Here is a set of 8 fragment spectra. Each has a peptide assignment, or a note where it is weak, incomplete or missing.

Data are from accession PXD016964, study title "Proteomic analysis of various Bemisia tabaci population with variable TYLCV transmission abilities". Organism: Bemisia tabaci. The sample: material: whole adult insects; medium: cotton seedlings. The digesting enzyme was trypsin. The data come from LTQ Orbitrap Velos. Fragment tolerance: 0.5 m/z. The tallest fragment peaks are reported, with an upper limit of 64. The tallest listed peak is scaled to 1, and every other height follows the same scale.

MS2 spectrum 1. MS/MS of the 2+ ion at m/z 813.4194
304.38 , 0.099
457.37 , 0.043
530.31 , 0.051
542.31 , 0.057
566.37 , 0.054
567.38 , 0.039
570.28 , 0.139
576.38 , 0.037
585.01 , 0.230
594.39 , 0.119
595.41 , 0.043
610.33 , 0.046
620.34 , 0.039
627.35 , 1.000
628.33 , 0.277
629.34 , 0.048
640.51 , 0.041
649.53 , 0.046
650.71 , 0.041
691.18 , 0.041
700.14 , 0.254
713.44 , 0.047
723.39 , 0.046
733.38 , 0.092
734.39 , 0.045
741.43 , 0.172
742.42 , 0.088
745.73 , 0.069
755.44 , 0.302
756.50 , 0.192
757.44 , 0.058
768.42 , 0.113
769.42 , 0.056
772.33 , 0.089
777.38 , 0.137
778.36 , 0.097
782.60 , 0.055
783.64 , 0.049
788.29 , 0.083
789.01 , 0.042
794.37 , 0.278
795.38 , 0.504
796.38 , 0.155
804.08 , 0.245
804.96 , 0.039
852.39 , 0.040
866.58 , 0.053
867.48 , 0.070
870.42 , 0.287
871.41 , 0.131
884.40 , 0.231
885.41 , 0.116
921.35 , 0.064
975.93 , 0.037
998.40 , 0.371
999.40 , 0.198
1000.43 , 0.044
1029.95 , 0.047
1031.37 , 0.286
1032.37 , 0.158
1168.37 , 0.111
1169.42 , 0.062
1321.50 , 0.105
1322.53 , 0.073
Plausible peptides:
1) ILTEHFEKPPEER picked at isotope +1 [0.99]
Backbone bonds with an ion: 9 of 12; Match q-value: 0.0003; Protein: Maternal protein exuperantia (BEMITA_LOCUS10617, A0A9P0AJI7); Residues: 330-342; Taxon: Bemisia tabaci; Order not fixed by the main ion series: P10-E11, E12-R13
Marked peaks: 304.38 = y2, 457.37 = b4, 530.31 = y4, 566.37 = a5, 576.38 = b5-H2O, 585.01 = y9(2+), 594.39 = b5, 595.41 = b5 13C, 610.33 = y5-NH3, 627.35 = y5, 628.33 = y5 13C, 649.53 = y10(2+), 700.14 = y11(2+), 713.44 = a6, 723.39 = b6-H2O, 741.43 = b6, 742.42 = b6 13C, 755.44 = y6, 804.08 = p-H2O(2+), 852.39 = b7-H2O, 867.48 = y7-NH3, 870.42 = b7, 871.41 = b7 13C, 884.40 = y7, 885.41 = y7 13C, 998.40 = b8, 999.40 = b8 13C, 1031.37 = y8, 1032.37 = y8 13C, 1168.37 = y9, 1169.42 = y9 13C, 1321.50 = b11, 1322.53 = b11 13C

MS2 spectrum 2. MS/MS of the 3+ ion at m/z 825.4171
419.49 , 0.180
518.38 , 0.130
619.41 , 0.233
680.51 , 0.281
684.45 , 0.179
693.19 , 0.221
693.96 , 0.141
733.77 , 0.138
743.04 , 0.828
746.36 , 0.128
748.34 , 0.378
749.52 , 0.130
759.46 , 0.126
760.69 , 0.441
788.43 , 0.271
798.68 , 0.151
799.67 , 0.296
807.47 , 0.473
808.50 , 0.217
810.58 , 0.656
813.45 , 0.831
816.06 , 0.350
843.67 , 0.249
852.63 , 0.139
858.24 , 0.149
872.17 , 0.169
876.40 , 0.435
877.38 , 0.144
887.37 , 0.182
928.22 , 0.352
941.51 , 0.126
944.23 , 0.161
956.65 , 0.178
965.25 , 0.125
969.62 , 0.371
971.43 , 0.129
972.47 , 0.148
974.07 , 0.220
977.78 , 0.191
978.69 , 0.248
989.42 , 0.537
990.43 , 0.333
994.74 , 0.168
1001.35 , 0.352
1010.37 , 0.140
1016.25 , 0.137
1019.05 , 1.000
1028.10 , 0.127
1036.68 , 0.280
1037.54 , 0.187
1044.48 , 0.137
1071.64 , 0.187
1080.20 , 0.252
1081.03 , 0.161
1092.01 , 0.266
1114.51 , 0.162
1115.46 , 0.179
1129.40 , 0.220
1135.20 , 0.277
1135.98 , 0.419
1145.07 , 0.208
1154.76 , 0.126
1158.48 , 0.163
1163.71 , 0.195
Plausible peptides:
1) ALETENTQEIQQVLQETVQSGK picked at isotope +1 [0.95]
Backbone bonds with an ion: 13 of 21; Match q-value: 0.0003; Protein: Cell surface glycoprotein 1 (BEMITA_LOCUS10486, A0A9P0CBH7); Residues: 1101-1122; Taxon: Bemisia tabaci; Order not fixed by the main ion series: A1-L2, E3-T7, Q11-V13, G21-K22
Marked peaks: 518.38 = y5, 619.41 = y6, 684.45 = b12-H2O(2+), 743.04 = b13(2+), 748.34 = y7, 749.52 = y7 13C, 759.46 = b7, 799.67 = b14(2+), 876.40 = y8, 877.38 = y8 13C, 887.37 = b8, 928.22 = b16(2+), 969.62 = b17-H2O(2+), 971.43 = y9-H2O, 972.47 = y9-NH3, 978.69 = b17(2+), 989.42 = y9, 990.43 = y9 13C, 1016.25 = b9, 1019.05 = b18-H2O(2+), 1028.10 = b18(2+), 1092.01 = b19(2+), 1129.40 = b10, 1135.98 = b20(2+), 1145.07 = y20(2+)

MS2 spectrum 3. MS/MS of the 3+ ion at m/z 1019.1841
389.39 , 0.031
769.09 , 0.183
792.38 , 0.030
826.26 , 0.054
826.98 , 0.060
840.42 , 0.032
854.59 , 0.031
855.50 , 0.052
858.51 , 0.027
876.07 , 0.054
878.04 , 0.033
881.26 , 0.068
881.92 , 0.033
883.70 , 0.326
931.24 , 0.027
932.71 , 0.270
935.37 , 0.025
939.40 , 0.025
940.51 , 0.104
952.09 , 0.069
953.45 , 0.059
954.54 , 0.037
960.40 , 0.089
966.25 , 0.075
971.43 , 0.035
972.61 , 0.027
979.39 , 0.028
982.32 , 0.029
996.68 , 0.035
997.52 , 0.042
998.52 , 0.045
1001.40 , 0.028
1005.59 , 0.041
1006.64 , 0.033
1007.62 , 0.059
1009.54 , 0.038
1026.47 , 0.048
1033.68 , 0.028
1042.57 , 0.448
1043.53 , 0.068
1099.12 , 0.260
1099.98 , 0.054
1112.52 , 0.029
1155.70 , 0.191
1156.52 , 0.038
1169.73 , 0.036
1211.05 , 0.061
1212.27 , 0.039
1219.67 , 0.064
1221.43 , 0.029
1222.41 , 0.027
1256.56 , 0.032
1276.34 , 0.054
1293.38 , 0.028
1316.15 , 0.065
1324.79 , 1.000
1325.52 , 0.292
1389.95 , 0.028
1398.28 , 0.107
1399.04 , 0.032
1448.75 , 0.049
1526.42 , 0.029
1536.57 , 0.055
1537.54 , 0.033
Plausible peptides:
1) SATFPLQLLGFEVDPLNSVSFSNHSGYK picked at isotope +1 [0.99]
Backbone bonds with an ion: 14 of 27; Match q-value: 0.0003; Protein: Pyridoxal kinase (BEMITA_LOCUS10960, A0A9P0AG69); Residues: 24-51; Taxon: Bemisia tabaci; Order not fixed by the main ion series: S1-A2, G10-F11, V13-D14, P15-V19, S22-K28
Marked peaks: 769.09 = y14(2+), 792.38 = y7, 840.42 = b8-H2O, 858.51 = b8, 876.07 = y16(2+), 883.70 = y24(3+), 932.71 = y25(3+), 939.40 = y8, 940.51 = y17(2+), 953.45 = b9-H2O, 960.40 = y26-H2O(3+), 971.43 = b9, 972.61 = b9 13C, 1026.47 = y9, 1042.57 = y19(2+), 1099.12 = y20(2+), 1155.70 = y21(2+), 1219.67 = y22(2+), 1276.34 = y23(2+), 1324.79 = y24(2+), 1398.28 = y25(2+), 1448.75 = y26(2+)

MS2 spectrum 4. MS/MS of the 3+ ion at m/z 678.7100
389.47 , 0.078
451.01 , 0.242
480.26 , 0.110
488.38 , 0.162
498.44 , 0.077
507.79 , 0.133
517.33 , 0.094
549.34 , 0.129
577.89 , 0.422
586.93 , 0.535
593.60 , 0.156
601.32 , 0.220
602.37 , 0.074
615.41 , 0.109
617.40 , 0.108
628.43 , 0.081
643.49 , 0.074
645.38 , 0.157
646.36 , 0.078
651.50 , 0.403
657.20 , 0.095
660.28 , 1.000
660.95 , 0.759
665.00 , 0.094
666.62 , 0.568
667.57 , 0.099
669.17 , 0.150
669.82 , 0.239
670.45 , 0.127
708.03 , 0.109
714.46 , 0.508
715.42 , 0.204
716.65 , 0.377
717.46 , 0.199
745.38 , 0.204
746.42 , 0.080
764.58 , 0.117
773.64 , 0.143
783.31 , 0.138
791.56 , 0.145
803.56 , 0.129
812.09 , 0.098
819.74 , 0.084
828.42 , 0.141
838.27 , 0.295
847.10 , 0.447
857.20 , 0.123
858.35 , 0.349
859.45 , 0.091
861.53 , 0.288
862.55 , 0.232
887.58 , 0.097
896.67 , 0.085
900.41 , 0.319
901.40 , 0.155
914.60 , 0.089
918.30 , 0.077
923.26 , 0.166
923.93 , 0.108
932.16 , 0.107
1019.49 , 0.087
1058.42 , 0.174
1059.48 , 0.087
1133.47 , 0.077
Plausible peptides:
1) VAAVFLIFGTNPSAQTLQR picked at isotope +1 [0.98]
Backbone bonds with an ion: 12 of 18; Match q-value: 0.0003; Order not fixed by the main ion series: V1-A2, G9-T10, S13-A14, T16-R19
Marked peaks: 451.01 = b9-H2O(2+) or y8(2+), 488.38 = b5, 507.79 = y9(2+), 517.33 = y4, 586.93 = y11(2+), 601.32 = b6, 602.37 = b6 13C, 645.38 = y5, 646.36 = y5 13C, 660.28 = y12(2+), 714.46 = b7, 715.42 = b7 13C, 716.65 = y6 or y13(2+), 773.64 = y14(2+), 803.56 = y7, 847.10 = y15(2+), 857.20 = b17-H2O(2+), 861.53 = b8, 896.67 = y16(2+), 900.41 = y8, 901.40 = y8 13C, 932.16 = y17(2+), 1019.49 = b10, 1133.47 = b11

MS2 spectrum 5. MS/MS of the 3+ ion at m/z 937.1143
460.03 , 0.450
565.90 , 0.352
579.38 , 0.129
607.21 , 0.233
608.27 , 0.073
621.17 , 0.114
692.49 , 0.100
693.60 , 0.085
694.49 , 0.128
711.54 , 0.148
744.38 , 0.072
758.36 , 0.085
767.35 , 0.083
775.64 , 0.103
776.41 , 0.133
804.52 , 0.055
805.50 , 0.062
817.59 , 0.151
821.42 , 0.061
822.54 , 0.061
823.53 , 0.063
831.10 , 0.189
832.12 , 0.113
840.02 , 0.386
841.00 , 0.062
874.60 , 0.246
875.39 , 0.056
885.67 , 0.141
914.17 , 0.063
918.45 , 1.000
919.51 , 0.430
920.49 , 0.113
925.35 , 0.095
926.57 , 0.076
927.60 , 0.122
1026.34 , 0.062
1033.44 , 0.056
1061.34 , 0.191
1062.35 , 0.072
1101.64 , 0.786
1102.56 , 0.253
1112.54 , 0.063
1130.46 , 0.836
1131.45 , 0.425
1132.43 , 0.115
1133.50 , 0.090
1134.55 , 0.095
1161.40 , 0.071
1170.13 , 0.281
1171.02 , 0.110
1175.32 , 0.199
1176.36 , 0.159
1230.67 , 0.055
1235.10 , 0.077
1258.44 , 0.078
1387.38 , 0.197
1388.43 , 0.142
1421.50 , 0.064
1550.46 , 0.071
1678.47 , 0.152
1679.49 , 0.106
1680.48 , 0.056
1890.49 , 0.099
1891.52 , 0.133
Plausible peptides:
1) GPWEHPEIDNPDYQPDPELYLRK picked at isotope +1 [0.95]
Backbone bonds with an ion: 14 of 22; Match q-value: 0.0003; Protein: Calreticulin (BEMITA_LOCUS9608, A0A7S5LJX4); Residues: 285-307; Taxon: Bemisia tabaci; Order not fixed by the main ion series: G1-P2, P6-D9, P11-D12, Y20-K23
Marked peaks: 460.03 = y7(2+), 565.90 = y9(2+), 579.38 = y4, 607.21 = b5, 608.27 = b5 13C, 692.49 = y5, 694.49 = b12(2+), 711.54 = y11(2+), 775.64 = b13(2+), 817.59 = y13(2+) or y20-H2O(3+), 821.42 = y6, 823.53 = y20(3+), 831.10 = b14-H2O(2+) or b14-NH3(2+), 840.02 = b14(2+), 874.60 = y14(2+), 885.67 = y21(3+), 918.45 = y7, 919.51 = y7 13C, 1033.44 = y8, 1061.34 = b9, 1062.35 = b9 13C, 1101.64 = y18(2+), 1112.54 = y9-H2O, 1130.46 = y9, 1131.45 = y9 13C, 1170.13 = y19(2+), 1175.32 = b10, 1176.36 = b10 13C, 1258.44 = y10, 1387.38 = b12, 1388.43 = b12 13C, 1421.50 = y11, 1550.46 = b13, 1678.47 = b14, 1679.49 = b14 13C, 1890.49 = b16, 1891.52 = b16 13C

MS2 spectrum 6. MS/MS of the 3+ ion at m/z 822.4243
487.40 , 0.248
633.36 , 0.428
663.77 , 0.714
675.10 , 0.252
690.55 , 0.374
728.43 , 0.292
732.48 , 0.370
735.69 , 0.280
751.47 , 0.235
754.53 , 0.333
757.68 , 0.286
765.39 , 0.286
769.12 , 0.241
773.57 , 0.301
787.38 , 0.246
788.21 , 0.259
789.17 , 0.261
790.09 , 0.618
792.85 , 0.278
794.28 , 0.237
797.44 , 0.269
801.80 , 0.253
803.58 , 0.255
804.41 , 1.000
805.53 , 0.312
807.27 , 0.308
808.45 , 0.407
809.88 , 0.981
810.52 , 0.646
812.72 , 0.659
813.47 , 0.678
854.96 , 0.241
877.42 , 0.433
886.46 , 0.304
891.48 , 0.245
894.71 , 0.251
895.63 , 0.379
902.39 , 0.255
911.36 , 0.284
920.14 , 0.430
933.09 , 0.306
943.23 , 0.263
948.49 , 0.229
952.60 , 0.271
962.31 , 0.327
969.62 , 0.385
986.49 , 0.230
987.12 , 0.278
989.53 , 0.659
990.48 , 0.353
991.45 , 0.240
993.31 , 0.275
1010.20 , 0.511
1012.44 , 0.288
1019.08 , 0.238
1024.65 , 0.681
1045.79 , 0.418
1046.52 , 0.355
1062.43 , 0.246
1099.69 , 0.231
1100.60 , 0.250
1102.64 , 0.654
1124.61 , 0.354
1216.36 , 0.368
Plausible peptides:
1) VSTSSVNPLDVAMTNGYGAILLNK picked at isotope +1 [0.50]
2) VSTSSVN[Deamidated]PLDVAMTNGYGAILLNK [0.30]
3) VSTSSVNPLDVAMTN[Deamidated]GYGAILLNK [0.10]
Protein: Enoyl reductase (ER) domain-containing protein (BEMITA_LOCUS5792, A0A9P0A9H8); Residues: 77-100; Taxon: Bemisia tabaci
Marked peaks, assuming the first: 487.40 = y4, 728.43 = y7, 787.38 = b16(2+), 891.48 = y8, 895.63 = y17(2+), 933.09 = b19(2+), 948.49 = y9, 952.60 = y18(2+), 989.53 = b20(2+), 1045.79 = y20(2+), 1046.52 = b21(2+), 1062.43 = y10, 1099.69 = b11, 1102.64 = b22(2+)

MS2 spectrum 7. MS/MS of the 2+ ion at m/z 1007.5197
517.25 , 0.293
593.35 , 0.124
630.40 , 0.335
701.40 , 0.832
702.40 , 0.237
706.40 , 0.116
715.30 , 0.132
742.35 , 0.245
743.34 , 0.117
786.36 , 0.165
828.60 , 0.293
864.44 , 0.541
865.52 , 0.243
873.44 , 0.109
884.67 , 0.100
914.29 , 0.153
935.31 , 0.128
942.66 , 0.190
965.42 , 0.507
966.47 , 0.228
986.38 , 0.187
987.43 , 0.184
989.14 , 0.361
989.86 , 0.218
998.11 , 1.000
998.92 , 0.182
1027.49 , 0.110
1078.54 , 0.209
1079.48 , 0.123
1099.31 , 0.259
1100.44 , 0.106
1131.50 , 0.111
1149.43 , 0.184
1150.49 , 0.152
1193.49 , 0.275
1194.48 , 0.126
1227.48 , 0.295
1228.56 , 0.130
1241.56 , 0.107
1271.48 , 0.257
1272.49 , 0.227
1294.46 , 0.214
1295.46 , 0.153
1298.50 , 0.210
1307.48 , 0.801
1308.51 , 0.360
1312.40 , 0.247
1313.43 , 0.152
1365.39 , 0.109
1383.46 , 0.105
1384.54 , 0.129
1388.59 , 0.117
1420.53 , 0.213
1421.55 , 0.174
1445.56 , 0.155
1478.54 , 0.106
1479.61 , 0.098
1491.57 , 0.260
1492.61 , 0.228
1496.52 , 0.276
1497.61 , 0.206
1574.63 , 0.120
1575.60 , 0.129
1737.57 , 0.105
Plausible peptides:
1) ASSYLAINDLTYAINDLR picked at isotope +1 [0.99]
Backbone bonds with an ion: 11 of 17; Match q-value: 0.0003; Protein: J domain-containing protein (BEMITA_LOCUS5341, A0A9P0A854); Residues: 221-238; Taxon: Bemisia tabaci; Order not fixed by the main ion series: A1-S3, Y4-L5, N15-R18
Marked peaks: 517.25 = y4, 593.35 = b6, 630.40 = y5, 701.40 = y6, 702.40 = y6 13C, 706.40 = b7, 864.44 = y7, 865.52 = y7 13C, 884.67 = y15(2+), 935.31 = b9, 965.42 = y8, 966.47 = y8 13C, 998.11 = p-H2O(2+), 1078.54 = y9, 1079.48 = y9 13C, 1131.50 = b11-H2O, 1149.43 = b11, 1150.49 = b11 13C, 1193.49 = y10, 1194.48 = y10 13C, 1294.46 = b12-H2O, 1295.46 = b12-H2O 13C, 1307.48 = y11, 1308.51 = y11 13C, 1312.40 = b12, 1313.43 = b12 13C, 1383.46 = b13, 1420.53 = y12, 1421.55 = y12 13C, 1478.54 = b14-H2O, 1491.57 = y13, 1492.61 = y13 13C, 1496.52 = b14, 1497.61 = b14 13C

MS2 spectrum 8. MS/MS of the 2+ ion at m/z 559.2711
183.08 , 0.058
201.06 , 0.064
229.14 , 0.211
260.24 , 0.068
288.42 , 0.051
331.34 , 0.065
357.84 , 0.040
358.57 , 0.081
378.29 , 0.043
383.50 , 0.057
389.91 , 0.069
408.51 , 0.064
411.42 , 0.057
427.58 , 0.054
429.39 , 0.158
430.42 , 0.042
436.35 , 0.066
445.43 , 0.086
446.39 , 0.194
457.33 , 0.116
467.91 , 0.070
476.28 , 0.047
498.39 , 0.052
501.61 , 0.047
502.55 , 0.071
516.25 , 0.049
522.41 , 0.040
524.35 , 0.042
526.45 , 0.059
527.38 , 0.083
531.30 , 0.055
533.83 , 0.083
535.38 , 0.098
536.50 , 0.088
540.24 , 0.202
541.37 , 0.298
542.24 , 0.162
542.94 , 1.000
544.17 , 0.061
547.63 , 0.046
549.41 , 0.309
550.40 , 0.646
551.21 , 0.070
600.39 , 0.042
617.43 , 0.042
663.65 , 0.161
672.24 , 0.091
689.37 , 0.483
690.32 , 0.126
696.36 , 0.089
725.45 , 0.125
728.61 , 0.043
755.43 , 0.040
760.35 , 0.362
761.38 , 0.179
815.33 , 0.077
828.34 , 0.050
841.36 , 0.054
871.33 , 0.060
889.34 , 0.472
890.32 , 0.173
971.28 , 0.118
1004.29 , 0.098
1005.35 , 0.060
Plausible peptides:
1) LDEAENN[Deamidated]ALK [0.80]
2) LDEAEN[Deamidated]NALK [0.20]
Protein: Myosin heavy chain, muscle (BEMITA_LOCUS1370, A0A9P0A0Z4); Residues: 1799-1808; Taxon: Bemisia tabaci
Marked peaks, assuming the first: 201.06 = a2, 229.14 = b2, 260.24 = y2, 331.34 = y3, 429.39 = b4 or y4-NH3, 445.43 = y8(2+), 446.39 = y4, 540.24 = b5-H2O, 550.40 = p-H2O(2+), 672.24 = b6, 689.37 = y6, 690.32 = y6 13C, 760.35 = y7, 761.38 = y7 13C, 841.36 = b8-NH3, 871.33 = y8-H2O, 889.34 = y8, 890.32 = y8 13C, 971.28 = b9, 1004.29 = y9, 1005.35 = y9 13C